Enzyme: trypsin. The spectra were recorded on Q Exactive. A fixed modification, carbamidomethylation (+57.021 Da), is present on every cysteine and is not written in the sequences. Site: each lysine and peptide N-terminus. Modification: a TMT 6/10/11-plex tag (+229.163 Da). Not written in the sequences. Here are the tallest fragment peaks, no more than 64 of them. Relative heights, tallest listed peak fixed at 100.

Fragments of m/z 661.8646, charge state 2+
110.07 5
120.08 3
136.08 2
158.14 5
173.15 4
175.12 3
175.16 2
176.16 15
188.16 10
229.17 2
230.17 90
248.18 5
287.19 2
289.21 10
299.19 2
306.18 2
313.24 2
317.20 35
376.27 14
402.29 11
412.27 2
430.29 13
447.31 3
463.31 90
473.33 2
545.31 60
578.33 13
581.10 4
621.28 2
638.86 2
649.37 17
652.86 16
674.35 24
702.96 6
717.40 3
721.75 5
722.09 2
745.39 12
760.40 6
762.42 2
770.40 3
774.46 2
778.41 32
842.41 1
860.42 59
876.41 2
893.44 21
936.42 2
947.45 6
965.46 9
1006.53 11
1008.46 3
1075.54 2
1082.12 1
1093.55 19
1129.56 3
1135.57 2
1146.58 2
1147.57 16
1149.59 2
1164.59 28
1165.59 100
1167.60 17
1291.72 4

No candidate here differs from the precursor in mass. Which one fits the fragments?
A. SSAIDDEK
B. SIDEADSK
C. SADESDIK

Answer: B (SIDEADSK). Ion matches (b and y): 4 for A, 14 for B and 4 for C.

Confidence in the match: very strong, 99%
Peak annotations: {"whole tag": 230.17, "y2": 463.31, "b3": 545.31, "b6": 860.42, "b1": 317.20, "y5": 778.41, "b4": 674.35, "y6": 893.44, "y4": 649.37, "precursor-H2O++": 652.86, "y1": 376.27, "b2": 430.29, "y3": 578.33, "b5": 745.39, "y7": 1006.53, "a2": 402.29, "a1": 289.21, "b7": 947.45, "y5-H2O": 760.40, "a5": 717.40, "b2-H2O": 412.27, "y6-NH3": 876.41, "b6-H2O": 842.41}